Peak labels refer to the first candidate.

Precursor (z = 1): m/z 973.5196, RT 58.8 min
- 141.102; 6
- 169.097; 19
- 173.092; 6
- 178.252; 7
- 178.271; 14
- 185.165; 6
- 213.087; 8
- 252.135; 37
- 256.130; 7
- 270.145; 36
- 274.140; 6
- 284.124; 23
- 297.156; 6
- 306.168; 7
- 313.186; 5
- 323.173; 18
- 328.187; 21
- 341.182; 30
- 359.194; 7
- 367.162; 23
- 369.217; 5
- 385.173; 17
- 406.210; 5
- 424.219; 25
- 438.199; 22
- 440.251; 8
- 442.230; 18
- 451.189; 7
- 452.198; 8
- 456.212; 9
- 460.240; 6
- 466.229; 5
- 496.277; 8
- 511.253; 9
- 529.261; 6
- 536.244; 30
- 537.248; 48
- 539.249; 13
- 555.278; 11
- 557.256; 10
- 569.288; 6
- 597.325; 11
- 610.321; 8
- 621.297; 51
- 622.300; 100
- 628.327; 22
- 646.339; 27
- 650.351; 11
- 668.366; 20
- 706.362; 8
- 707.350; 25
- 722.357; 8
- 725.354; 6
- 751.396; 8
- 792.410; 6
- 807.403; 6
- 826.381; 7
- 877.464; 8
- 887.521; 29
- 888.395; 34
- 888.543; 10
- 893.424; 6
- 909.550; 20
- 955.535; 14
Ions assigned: 306.168 y3 +TSV | 646.339 y7 | 328.187 b3 +VID | 496.277 b5 +PA | 597.325 b6 +T | 668.366 b7 +A | 359.194 y4-H2O | 460.240 y5-H2O | 628.327 y7-H2O | 650.351 b7-H2O | 751.396 b8-H2O | 185.165 a2
Suggested sequence: VIDPATATSV
Estimated confidence: high, 90%
Lower-ranked matches: n/a
Molecular formula: C42H72N10O16 | Calculated monoisotopic mass: 972.5128 Da | Precursor mass error: -0.5 ppm | Intensity explained: 15% | Backbone bonds with an ion: 4 of 9 | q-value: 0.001 | From protein: T-complex protein 1 subunit delta (CCT4, P50991) | Protein positions: 194-203 | Organism: Homo sapiens

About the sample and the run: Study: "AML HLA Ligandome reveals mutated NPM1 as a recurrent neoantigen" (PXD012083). The sample originates from Homo sapiens. Digestion: none; peptides measured without protease treatment. Frag. method: HCD.